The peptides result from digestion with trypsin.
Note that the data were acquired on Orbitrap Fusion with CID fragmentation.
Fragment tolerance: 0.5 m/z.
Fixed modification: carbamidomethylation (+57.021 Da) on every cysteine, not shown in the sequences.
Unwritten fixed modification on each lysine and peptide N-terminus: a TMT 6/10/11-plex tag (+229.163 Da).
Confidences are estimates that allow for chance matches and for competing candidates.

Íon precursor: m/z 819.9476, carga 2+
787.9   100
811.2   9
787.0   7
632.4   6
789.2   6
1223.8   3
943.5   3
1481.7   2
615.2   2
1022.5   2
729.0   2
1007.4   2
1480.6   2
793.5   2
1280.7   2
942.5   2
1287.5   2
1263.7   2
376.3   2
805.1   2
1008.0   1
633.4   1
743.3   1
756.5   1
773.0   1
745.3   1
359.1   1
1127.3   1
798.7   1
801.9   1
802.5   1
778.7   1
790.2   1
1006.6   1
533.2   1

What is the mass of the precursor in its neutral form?
1637.881 Da, which is the difference m/z − 1.00728 multiplied by 2.

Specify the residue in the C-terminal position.
The residue is lysine (K).

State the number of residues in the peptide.
The peptide has 11 residues.

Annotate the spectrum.
y1 at 376.3 | y3-NH3 at 615.2 | y3 at 632.4 | y3 M+1 at 633.4 | prec-H2O 2+ at 811.2 | b8 at 1007.4 | y7 at 1022.5 | y9 at 1223.8

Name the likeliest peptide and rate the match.
SVNSSTMAQQK (confidence 85%)

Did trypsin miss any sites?
No site was missed.

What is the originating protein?
Isoform 2 of Septin-7 (SEPTIN7, Q16181-2), residues 14 to 24.